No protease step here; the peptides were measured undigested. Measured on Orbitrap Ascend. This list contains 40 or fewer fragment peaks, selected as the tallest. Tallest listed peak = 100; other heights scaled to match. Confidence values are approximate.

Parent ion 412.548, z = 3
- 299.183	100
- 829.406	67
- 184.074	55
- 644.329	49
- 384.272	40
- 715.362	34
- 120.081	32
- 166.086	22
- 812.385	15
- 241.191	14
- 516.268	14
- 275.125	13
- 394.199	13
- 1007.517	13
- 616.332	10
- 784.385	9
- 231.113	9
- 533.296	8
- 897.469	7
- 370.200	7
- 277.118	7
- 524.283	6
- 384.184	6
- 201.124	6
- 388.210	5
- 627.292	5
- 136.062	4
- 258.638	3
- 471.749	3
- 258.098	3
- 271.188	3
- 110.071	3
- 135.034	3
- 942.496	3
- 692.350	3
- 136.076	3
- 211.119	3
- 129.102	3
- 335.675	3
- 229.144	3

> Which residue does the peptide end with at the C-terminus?
Phenylalanine, written F.

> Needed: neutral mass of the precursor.
(m/z − 1.00728) × 3 = 1234.622 Da.

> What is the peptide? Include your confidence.
HHLQQANIQF [very high]

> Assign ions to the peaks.
  829.406 b7
  644.329 b5
  715.362 b6
  120.081 immonium F
  166.086 y1
  812.385 b7-NH3
  516.268 b4
  275.125 b2
  616.332 a5
  370.200 b3-H2O
  277.118 y2-NH3
  388.210 b3
  258.638 b4²⁺
  471.749 b8²⁺
  110.071 immonium H
  942.496 b8

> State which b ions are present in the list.
b2, b3, b4, b5, b6, b7 and b8.